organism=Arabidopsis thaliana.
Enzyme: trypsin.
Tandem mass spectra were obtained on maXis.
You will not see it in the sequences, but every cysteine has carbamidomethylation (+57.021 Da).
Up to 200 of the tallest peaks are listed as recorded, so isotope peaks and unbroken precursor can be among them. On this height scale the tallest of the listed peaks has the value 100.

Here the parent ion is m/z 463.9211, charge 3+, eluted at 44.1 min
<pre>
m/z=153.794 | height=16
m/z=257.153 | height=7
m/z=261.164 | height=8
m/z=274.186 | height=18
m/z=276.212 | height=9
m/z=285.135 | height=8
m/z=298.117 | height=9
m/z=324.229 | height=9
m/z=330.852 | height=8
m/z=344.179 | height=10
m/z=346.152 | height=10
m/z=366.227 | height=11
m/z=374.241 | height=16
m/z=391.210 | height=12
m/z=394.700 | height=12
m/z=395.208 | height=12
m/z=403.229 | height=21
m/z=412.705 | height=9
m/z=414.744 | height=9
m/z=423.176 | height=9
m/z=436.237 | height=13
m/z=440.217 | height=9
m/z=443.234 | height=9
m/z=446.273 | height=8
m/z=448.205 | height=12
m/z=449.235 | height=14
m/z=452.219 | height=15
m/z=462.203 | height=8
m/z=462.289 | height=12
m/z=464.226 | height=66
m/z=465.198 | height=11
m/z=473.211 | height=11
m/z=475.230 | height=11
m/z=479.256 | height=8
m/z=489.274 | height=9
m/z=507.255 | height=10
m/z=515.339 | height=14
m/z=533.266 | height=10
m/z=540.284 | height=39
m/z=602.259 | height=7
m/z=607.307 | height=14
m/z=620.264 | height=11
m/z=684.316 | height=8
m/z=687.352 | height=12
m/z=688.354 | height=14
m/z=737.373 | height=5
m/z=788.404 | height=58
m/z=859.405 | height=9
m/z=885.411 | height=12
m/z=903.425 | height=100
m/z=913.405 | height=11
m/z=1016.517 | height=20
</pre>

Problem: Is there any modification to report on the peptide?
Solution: Nope.

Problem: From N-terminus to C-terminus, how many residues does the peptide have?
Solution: The peptide is 11 residues long.

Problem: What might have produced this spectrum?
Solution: LLFLDTFHEVR (very strong, 99%)

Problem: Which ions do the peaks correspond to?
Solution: y2 at 274.19 | y3 at 403.23 | y4 at 540.28 | y5 at 687.35 | y5++ at 344.18 | y6 at 788.40 | y6++ at 394.70 | y7 at 903.43 | y7++ at 452.22 | y8 at 1016.52 | b3 at 374.24 | y7-H2O at 885.41

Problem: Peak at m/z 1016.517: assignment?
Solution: m/z 1016.517 is y8: the last 8 residues (LDTFHEVR), charge 1+.

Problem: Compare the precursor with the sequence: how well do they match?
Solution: Theoretical m/z 463.9224; mass error -2.7 ppm.